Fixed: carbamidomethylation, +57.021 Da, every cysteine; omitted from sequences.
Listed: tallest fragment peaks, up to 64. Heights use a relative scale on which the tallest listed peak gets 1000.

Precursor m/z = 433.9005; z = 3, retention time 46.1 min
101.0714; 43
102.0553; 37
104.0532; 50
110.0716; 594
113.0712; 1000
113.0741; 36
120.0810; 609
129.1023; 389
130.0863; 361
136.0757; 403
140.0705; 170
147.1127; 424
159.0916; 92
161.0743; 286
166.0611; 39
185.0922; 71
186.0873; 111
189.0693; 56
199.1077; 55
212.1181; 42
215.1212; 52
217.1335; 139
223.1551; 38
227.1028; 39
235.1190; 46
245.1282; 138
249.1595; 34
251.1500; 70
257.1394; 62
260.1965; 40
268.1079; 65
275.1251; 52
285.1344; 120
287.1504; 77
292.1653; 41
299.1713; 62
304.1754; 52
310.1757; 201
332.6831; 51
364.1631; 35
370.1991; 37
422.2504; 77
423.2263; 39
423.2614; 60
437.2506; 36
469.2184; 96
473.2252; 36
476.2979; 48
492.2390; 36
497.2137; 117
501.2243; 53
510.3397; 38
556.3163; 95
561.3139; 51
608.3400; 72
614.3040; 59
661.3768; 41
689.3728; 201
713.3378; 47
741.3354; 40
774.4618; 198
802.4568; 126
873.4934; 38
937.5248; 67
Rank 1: GMFRTVGQLYK
Confidence: firm
Mods: none
Elemental formula: C59H94N16O15S
Monoisotopic mass: 1298.6805 Da
Error: -0.7 ppm
Bonds covered: 6 of 10
Assignments: 147.11 -> y1, 310.18 -> y2, 423.26 -> y3, 608.34 -> y5, 556.32 -> y9++, 189.07 -> b2, 492.24 -> b4, 129.10 -> y1-H2O, 130.09 -> y1-NH3, 292.17 -> y2-H2O, 161.07 -> a2, 299.17 -> int(GQL), 101.07 -> Q immonium, 104.05 -> M immonium, 120.08 -> F immonium, 136.08 -> Y immonium

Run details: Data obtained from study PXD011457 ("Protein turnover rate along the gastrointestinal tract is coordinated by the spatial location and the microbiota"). Organism(s): Mus musculus. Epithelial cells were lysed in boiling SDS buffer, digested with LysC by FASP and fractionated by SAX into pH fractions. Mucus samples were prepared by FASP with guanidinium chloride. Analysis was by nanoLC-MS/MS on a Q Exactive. Sample details: fraction: SAX fraction pH 3. The technique used to fragment the peptides was HCD.